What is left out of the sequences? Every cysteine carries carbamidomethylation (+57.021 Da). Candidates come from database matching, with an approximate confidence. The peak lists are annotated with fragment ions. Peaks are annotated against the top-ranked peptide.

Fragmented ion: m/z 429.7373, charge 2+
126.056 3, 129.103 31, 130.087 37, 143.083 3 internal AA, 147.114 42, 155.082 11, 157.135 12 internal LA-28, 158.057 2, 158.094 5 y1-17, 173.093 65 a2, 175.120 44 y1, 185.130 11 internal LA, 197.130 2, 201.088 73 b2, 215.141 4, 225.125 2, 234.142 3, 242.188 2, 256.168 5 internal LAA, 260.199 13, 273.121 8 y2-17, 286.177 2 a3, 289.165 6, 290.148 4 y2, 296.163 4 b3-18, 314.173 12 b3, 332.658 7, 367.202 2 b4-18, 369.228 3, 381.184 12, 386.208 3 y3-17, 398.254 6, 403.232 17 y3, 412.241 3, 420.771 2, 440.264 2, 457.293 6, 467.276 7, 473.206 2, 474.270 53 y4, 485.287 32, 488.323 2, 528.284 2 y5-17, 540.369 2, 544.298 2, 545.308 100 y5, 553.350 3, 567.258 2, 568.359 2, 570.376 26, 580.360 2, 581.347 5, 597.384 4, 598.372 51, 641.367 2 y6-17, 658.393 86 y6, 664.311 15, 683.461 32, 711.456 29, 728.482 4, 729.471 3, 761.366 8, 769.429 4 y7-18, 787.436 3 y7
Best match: AELAAIDR
Conf.: very strong
Formula: C36H63N11O13 | Calculated monoisotopic mass: 857.4607 Da | Matched intensity: 55% | From protein: AT-rich interactive domain-containing protein 4A isoform X2 (LOC113504862, A0A7E5WQX1) | Organism: Trichoplusia ni

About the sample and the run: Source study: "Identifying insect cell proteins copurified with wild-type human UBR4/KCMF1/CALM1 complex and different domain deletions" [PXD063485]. Sampled organism(s): Trichoplusia ni. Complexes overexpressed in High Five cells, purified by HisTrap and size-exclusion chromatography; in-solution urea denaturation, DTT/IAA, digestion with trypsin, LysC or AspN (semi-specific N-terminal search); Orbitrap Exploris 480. Sample conditions: strain: High Five cells; material: purified recombinant human UBR4/KCMF1/CALM1 complex with copurified insect proteins; extract: HisTrap affinity and size-exclusion purification. Protease for the digest: trypsin. Acquisition: HCD on Orbitrap Exploris 480.